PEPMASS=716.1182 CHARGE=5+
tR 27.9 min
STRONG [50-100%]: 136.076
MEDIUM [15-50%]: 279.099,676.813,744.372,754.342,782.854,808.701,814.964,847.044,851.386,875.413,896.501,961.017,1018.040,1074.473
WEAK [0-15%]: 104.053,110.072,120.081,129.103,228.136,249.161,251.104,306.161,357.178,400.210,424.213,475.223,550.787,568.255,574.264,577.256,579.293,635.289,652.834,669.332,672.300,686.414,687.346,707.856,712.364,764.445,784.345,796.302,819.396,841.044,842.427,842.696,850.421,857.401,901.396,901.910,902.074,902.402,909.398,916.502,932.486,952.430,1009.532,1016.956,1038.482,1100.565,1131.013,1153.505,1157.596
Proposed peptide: YTAHTLGMYDYLDETTHPDTREDVSTEEMR (99%)
Chemical formula: C151H226N40O57S2
Theoretical neutral mass: 3575.5457 Da
Mass error: +2.5 ppm
Explained intensity: 65%
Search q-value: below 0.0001
Source protein: SEC-C motif domain protein (DVU_0242, Q72FH1)
Residues: 37-66
Organism: Nitratidesulfovibrio vulgaris
Order not fixed by the main ion series: Y1-T5, T16-H17, P18-D19, T20-D23, V24-E28, M29-R30
Fragment ions: immonium M 104.053, immonium H 110.072, immonium Y 136.076, internal YD-CO 251.104, internal YD 279.099, y2+ 306.161, b10-H2O++ 568.255, b5+ 574.264, b10++ 577.256, y16+++ 635.289, b6-H2O+ 669.332, y11++ 676.813, b6+ 687.346, b7+ 744.372, y19+++ 754.342, y13++ 782.854, y20+++ 808.701, y21+++ 847.044, y7+ 851.386, b8-H2O+ 857.401, b8+ 875.413, y22+++ 901.396, y15++ 901.910, b23+++ 909.398, y16++ 952.430, y17++ 1016.956, b9+ 1038.482, y18++ 1074.473, y19++ 1131.013, b10+ 1153.505

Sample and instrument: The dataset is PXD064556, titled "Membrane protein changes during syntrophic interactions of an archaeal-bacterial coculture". Species in the dataset: Nitratidesulfovibrio vulgaris str. Hildenborough and Methanococcus maripaludis S2. Sample details: material: whole cells; medium: CCMA medium, anaerobic, 37 °C; time: stationary phase. Proteins were subjected to digestion with trypsin. Spectra from Orbitrap Exploris 480, fragmentation method HCD.